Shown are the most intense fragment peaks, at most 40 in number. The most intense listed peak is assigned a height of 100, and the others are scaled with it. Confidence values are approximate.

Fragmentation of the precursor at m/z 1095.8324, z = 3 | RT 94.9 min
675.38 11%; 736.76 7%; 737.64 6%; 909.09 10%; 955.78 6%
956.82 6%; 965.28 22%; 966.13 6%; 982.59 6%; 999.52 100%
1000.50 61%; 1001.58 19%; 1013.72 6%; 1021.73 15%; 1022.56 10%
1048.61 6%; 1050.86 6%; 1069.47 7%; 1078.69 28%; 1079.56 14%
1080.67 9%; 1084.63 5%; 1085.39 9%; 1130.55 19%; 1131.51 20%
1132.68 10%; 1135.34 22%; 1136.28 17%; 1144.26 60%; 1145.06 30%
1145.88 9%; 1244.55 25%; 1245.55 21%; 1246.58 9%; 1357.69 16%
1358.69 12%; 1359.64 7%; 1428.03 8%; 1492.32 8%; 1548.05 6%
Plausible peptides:
1. ADN[Deamidated]NFNKEQQN[Deamidated]AFYEILNMPNLNEEQR (prob. 0.10)
2. ADNN[Deamidated]FNKEQQN[Deamidated]AFYEILNMPNLNEEQR (prob. 0.10)
3. ADNNFN[Deamidated]KEQQN[Deamidated]AFYEILNMPNLNEEQR (prob. 0.10)
4. ADN[Deamidated]N[Deamidated]FNKEQQNAFYEILNMPNLNEEQR (prob. 0.10)
5. something unlisted (prob. 0.60)
Fragment assignments (first sequence):
- y5, 675.38
- b16++, 965.28
- y8, 999.52
- y8 isotope, 1000.50
- b17++, 1021.73
- y17++, 1048.61
- b18-H2O++, 1069.47
- b18++, 1078.69
- y9, 1130.55
- b19++, 1144.26
- y10, 1244.55
- y10 isotope, 1245.55
- y11, 1357.69
- y11 isotope, 1358.69
- b25++, 1492.32

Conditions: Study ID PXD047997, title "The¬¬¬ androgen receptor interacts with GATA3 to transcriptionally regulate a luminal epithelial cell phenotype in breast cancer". Sample from Homo sapiens. The study identifies endogenous androgen receptor (AR) interacting chromatin-bound proteins in estrogen receptor positive (ZR-75-1, T-47D) and negative (MDA-MB-453, MFM-223) breast cancer cell lines using RIME, with AR immunoprecipitation compared against IgG negative controls in three biological replicates. GATA3 was followed up as an AR co-regulator. For digestion, trypsin was used. These are CID spectra acquired on LTQ Orbitrap Velos. The fragment scans are low resolution (about ±0.5 m/z).